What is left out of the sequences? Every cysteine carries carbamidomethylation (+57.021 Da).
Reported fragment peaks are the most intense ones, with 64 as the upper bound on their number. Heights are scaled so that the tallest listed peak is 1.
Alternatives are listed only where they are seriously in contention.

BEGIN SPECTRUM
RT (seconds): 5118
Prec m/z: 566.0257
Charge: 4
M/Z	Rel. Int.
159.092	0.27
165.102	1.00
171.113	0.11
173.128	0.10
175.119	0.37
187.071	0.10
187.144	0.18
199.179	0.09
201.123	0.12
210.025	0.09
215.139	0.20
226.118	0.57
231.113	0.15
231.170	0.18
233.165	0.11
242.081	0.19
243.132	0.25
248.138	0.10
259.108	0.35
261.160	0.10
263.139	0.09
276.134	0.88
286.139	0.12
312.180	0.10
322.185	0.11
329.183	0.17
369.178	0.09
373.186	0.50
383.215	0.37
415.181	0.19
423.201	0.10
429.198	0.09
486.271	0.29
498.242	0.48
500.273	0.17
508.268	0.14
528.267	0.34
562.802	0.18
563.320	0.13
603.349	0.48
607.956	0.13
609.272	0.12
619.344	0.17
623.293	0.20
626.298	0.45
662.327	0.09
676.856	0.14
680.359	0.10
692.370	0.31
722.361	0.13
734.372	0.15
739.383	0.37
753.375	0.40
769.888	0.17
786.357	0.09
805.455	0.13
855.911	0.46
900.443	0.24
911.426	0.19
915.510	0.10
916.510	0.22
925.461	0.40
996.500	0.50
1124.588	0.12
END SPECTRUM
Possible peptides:
#1 FQFQGDADDLKAWLQDAHR (99%)
Modified residues: none
Chemical formula: C101H145N29O31
Theoretical neutral mass: 2260.0661 Da
Precursor mass error: +3.3 ppm
Taxon: Homo sapiens
Measured neutral mass: 2260.074 Da
Residues the ladder does not order: F1-Q2, G5-D6
Peak identities:
y1	175.119
y2	312.180
y3	383.215
y4	498.242
y5	626.298
y6	739.383
y7	925.461
y8	996.500
y9	1124.588
y9++	562.802
y10++	619.344
y11++	676.856
y12++	734.372
y13++	769.888
y15++	855.911
b2	276.134
b3	423.201
y5-NH3	609.272
y6-NH3	722.361
y16-NH3++	911.426
b2-NH3	259.108
a2	248.138
internal DA	187.071
internal ADDL	415.181
Imm-W	159.092

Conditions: The sample material stems from Homo sapiens. Conditions of this sample: material: lung tissue; clinical group: adjacent non-malignant lung tissue; method: nanoLC-MS/MS, Q Exactive Plus, data-dependent, label-free. The experiment used HCD for fragmentation.